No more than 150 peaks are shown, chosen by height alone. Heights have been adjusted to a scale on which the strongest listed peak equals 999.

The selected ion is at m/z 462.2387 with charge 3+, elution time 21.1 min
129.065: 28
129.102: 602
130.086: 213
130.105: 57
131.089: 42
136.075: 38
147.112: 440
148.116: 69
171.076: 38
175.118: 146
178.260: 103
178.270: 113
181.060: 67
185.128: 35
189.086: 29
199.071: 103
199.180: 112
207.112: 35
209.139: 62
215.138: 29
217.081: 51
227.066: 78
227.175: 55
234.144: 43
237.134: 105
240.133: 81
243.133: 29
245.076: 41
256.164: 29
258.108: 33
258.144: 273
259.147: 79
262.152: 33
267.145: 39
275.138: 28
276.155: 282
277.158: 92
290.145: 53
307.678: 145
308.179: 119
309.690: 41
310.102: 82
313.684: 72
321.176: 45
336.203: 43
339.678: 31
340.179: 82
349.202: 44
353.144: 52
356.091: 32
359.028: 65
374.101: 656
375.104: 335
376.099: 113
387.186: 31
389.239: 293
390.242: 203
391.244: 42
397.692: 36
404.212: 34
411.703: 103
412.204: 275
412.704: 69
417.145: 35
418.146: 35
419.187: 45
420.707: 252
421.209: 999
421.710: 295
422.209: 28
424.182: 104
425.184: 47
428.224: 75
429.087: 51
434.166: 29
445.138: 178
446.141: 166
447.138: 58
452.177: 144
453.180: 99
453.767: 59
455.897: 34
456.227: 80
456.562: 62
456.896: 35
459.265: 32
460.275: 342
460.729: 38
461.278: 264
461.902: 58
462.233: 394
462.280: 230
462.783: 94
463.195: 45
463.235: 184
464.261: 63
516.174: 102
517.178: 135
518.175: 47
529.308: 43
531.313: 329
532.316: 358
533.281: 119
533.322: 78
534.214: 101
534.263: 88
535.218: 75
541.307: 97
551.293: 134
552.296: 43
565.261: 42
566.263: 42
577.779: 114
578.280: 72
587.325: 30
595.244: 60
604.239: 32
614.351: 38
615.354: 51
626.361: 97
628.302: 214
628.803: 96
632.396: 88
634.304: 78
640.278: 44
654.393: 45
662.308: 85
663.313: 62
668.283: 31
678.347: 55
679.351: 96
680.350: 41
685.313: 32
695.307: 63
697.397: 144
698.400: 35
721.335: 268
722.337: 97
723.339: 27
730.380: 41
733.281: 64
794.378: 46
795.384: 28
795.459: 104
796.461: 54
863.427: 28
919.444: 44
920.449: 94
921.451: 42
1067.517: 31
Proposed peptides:
- HVVQSISTEQEK: 99%
Modified residues: none
Calculated monoisotopic mass: 1383.6994 Da
Mass error: -3.7 ppm
Matched intensity: 21%
Cleavages seen: 9 of 11
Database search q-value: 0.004
Measured neutral mass: 1383.694 Da
Residues the ladder does not order: H1-V2, T8-E9
Assignments: 129.102 = y1-18, 130.086 = y1-17, 130.105 = y1-18 iso1, 131.089 = y1-17 iso1, 147.112 = y1, 148.116 = y1 iso1, 209.139 = a2, 237.134 = b2, 258.144 = y2-18, 259.147 = y2-18 iso1, 267.145 = b5-18^2, 276.155 = y2, 277.158 = y2 iso1, 336.203 = b3, 387.186 = y3-17, 404.212 = y3, 464.261 = b4, 533.281 = b5-18, 534.263 = b5-17, 551.293 = b5, 552.296 = b5 iso1, 634.304 = y5, 721.335 = y6, 722.337 = y6 iso1, 723.339 = y6 iso2
Likely interfering peptide: KTSFGSLKDEDR/3 at m/z 461.57, with 175.118 = y1, 290.145 = y2, 419.187 = y3, 534.214 = y4, 662.308 = y5, 919.444 = y8

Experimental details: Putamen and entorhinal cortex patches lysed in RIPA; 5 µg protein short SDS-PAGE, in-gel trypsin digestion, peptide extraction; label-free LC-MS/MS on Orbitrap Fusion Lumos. Recorded for this sample: organism: Papio (baboon). Digestion enzyme: trypsin. MS instrument: Orbitrap Fusion Lumos | fragmentation: HCD.